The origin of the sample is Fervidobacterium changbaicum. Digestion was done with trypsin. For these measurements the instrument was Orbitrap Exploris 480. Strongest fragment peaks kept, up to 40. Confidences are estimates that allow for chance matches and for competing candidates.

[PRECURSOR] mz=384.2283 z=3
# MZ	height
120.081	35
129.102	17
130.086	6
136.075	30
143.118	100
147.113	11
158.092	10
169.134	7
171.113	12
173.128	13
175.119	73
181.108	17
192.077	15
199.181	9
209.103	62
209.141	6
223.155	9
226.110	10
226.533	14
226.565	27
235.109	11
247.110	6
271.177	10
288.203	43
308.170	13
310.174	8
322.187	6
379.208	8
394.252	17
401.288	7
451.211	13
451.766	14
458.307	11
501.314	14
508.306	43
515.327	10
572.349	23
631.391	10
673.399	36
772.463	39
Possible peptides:
#1 GIAHVTGGGILR, probability 99%
Modifications: none; Chemical formula: C50H87N17O14; Theoretical neutral mass: 1149.6618 Da; Matched intensity: 58%; Bond coverage: 9 of 11; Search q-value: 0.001; Source protein: Phosphoribosylformylglycinamidine cyclo-ligase (CBS1_07400, A0ABX5QSU0); Residues: 228-239; Taxon: Fervidobacterium changbaicum; Measured neutral mass: 1149.663 Da; Residues the ladder does not order: G1-I2, A3-H4
Identified fragments: 143.118 -> a2, 158.092 -> y1-NH3, 171.113 -> b2, 175.119 -> y1, 181.108 -> AH-CO internal, 209.103 -> AH internal, 271.177 -> y2-NH3, 288.203 -> y2, 308.170 -> AHV internal, 322.187 -> IAH internal, 379.208 -> b4, 401.288 -> y3, 458.307 -> y4, 515.327 -> y5, 572.349 -> y6, 673.399 -> y7, 772.463 -> y8